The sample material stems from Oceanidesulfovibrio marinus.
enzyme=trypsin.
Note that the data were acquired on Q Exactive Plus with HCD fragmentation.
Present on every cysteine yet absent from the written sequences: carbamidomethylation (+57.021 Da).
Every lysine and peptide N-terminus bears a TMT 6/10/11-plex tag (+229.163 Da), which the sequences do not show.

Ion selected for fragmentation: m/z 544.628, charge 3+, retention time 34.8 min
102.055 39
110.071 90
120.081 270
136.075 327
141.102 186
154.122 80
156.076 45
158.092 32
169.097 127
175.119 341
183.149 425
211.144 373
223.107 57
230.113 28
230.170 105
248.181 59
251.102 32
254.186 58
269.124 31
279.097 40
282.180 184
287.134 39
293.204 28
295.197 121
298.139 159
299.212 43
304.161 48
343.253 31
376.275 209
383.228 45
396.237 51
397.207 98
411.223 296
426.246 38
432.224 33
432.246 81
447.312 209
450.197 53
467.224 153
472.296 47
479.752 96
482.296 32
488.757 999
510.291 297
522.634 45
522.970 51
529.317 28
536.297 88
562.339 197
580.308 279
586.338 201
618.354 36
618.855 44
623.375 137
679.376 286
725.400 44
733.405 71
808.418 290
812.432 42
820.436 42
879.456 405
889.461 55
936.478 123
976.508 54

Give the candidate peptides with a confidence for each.
  LENFSSYDAK, 0.99

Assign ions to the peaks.
376.275 y1, 447.312 y2, 562.339 y3, 725.400 y4, 812.432 y5, 343.253 b1, 472.296 b2, 586.338 b3, 733.405 b4, 820.436 b5, 889.461 b6-H2O, 102.055 E immonium, 120.081 F immonium, 136.075 Y immonium, 230.170 intact tag

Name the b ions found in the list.
b1, b2, b3, b4 and b5.